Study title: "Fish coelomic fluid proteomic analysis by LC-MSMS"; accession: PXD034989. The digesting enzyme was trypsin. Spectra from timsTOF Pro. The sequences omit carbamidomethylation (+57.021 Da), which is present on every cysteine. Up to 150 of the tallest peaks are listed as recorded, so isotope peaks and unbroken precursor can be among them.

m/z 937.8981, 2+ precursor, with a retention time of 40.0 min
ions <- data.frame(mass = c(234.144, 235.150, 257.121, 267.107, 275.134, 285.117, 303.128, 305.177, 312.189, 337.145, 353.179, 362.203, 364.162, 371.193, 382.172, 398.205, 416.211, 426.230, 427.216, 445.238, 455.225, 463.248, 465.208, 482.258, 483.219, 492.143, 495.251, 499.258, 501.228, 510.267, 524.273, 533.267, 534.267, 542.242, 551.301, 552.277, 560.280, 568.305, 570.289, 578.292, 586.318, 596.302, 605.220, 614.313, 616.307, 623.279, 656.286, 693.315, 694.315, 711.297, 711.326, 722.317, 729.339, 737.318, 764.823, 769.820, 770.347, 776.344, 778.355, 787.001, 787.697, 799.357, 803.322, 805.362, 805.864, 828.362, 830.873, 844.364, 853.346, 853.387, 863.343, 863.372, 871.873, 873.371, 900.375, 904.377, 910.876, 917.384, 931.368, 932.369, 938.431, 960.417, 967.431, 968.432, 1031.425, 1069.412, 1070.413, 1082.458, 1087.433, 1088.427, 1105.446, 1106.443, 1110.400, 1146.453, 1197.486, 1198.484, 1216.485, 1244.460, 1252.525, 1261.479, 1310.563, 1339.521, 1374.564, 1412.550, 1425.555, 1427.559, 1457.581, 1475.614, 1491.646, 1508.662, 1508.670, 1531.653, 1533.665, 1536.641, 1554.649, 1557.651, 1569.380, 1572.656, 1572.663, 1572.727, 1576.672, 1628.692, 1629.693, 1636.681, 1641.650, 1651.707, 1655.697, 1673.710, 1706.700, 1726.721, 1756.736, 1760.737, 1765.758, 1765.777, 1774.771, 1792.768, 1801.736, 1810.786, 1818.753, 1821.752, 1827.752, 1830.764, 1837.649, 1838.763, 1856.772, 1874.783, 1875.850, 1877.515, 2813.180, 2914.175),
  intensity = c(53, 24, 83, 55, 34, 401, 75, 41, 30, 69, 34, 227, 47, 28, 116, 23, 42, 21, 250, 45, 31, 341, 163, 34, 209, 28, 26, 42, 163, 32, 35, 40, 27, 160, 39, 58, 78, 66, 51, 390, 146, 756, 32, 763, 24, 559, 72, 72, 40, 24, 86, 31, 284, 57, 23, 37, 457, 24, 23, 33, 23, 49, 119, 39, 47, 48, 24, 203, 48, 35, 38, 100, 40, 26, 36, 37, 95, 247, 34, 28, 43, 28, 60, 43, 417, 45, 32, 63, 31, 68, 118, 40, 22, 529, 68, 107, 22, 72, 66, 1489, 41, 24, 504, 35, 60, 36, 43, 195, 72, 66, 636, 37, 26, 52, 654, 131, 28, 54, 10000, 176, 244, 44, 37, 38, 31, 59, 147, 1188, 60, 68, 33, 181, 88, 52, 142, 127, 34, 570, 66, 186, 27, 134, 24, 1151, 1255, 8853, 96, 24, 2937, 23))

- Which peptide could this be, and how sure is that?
  GGSTPTIDDNM[Oxidation]FCTGASK
How sure: 99%

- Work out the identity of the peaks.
  234.14,y2
275.13,a4
285.12,b4-H2O
303.13,b4
305.18,y3
312.19,PTI internal
362.20,y4
382.17,b5-H2O
427.22,PTID internal
445.24,y5-H2O
463.25,y5
483.22,b6-H2O
501.23,b6
542.24,PTIDD internal
586.32,a7
596.30,b7-H2O
614.31,b7
623.28,y6
656.29,PTIDDN internal
711.33,b8-H2O
729.34,b8
770.35,y7
844.36,b9
853.39,y8-CH4SO
871.87,y16-H2O^2
900.38,y17-H2O^2
917.38,y8
967.43,y9-CH4SO
968.43,y9-CH4SO 13C
1031.43,y9
1082.46,y10-CH4SO
1087.43,b11-H2O
1105.45,b11
1106.44,b11 13C
1146.45,y10
1197.49,y11-CH4SO
1244.46,y11-NH3
1261.48,y11
1310.56,y12-CH4SO
1374.56,y12
1412.55,b13
1475.61,y13
1508.66,y14-CH4SO
1554.65,y14-H2O
1572.66,y14
1641.65,b16
1655.70,y15-H2O
1673.71,y15
1760.74,y16
1874.78,parent